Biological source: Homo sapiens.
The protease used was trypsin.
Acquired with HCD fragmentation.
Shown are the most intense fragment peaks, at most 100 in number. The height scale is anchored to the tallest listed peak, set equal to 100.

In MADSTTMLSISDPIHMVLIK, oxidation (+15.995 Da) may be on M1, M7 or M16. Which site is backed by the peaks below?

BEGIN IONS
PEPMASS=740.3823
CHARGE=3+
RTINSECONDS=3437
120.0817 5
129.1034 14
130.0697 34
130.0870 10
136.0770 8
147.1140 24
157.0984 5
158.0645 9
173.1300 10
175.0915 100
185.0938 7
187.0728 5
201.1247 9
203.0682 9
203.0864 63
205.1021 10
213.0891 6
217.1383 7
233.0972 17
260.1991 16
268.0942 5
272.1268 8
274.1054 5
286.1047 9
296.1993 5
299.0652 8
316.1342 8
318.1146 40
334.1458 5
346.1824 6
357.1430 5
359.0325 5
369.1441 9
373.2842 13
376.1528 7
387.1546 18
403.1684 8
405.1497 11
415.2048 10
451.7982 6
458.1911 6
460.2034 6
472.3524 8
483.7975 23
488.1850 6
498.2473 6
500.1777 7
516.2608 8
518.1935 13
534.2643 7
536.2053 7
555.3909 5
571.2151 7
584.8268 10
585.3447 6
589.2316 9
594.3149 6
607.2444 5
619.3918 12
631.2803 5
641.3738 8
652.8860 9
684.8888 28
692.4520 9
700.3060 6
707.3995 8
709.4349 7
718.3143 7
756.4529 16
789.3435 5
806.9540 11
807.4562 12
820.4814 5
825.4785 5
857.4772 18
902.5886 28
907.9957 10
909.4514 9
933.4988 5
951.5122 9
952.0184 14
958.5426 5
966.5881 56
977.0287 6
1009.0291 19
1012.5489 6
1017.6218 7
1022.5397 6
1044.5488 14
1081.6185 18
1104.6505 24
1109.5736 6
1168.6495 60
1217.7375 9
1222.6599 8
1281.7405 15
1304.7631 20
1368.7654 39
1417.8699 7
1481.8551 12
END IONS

It sits on M16: MADSTTMLSISDPIHM[Oxidation]VLIK. Placement on M16 fits y8 at 966.5881, y10 at 1168.6495 and y12 at 1368.7654; placement on M7 does not. b2 at 203.0864, y8 at 966.5881 and y10 at 1168.6495: consistent with M16, not with M1.

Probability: 0.99
Assignments: [(147.1140, "y1"), (260.1991, "y2"), (373.2842, "y3"), (472.3524, "y4"), (619.3918, "y5"), (756.4529, "y6"), (966.5881, "y8"), (483.7975, "y8^2"), (1081.6185, "y9"), (1168.6495, "y10"), (584.8268, "y10^2"), (1281.7405, "y11"), (641.3738, "y11^2"), (1368.7654, "y12"), (684.8888, "y12^2"), (1481.8551, "y13"), (806.9540, "y14^2"), (857.4772, "y15^2"), (907.9957, "y16^2"), (951.5122, "y17^2"), (1009.0291, "y18^2"), (1044.5488, "y19^2"), (203.0864, "b2"), (318.1146, "b3"), (405.1497, "b4"), (607.2444, "b6"), (129.1034, "y1-18"), (130.0870, "y1-17"), (555.3909, "y5-64"), (692.4520, "y6-64"), (902.5886, "y8-64"), (451.7982, "y8-64^2"), (1017.6218, "y9-64"), (1104.6505, "y10-64"), (1217.7375, "y11-64"), (1304.7631, "y12-64"), (652.8860, "y12-64^2"), (825.4785, "y15-64^2"), (977.0287, "y18-64^2"), (1012.5489, "y19-64^2"), (488.1850, "b5-18"), (589.2316, "b6-18"), (175.0915, "a2"), (173.1300, "int. LS-28"), (185.0938, "int. DP-28"), (187.0728, "int. AD"), (201.1247, "int. LS"), (203.0682, "int. DS"), (205.1021, "int. TM-28"), (213.0891, "int. DP"), (233.0972, "int. TM"), (274.1054, "int. ADS"), (316.1342, "int. TTM-18"), (334.1458, "int. TTM"), (346.1824, "int. TML"), (594.3149, "int. PIHM[Oxidation]V"), (707.3995, "int. PIHM[Oxidation]VL"), (807.4562, "y14^2 M+1"), (952.0184, "y17^2 M+1")]